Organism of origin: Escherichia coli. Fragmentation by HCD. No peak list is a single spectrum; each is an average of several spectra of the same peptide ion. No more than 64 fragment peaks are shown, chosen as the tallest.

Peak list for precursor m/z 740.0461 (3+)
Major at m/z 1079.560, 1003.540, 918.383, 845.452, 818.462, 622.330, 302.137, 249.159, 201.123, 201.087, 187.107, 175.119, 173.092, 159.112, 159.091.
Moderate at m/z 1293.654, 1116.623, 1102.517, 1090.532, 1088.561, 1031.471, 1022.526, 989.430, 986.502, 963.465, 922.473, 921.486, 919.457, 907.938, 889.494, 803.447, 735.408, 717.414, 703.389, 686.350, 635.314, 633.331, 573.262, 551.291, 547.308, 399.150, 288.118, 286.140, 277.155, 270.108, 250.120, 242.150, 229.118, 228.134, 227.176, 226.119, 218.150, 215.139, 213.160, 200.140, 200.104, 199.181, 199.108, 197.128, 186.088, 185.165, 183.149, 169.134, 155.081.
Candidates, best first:
* AESEPEFAQLLNATSVEAIAK (45%)
* AESEPEFAQLINATSVEAIAK (45%)
Interpreted peaks for the first candidate:
1003.540 y10
201.087 b2
818.462 y8
201.123 y2-NH3
173.092 a2
717.414 y7
573.262 PEFAQ internal
686.350 PEFAQL internal
889.494 y9
218.150 y2
270.108 b3-H2O
989.430 b9
200.140 y2-H2O
986.502 y10-NH3
1102.517 b10
288.118 b3
1116.623 y11
399.150 b4-H2O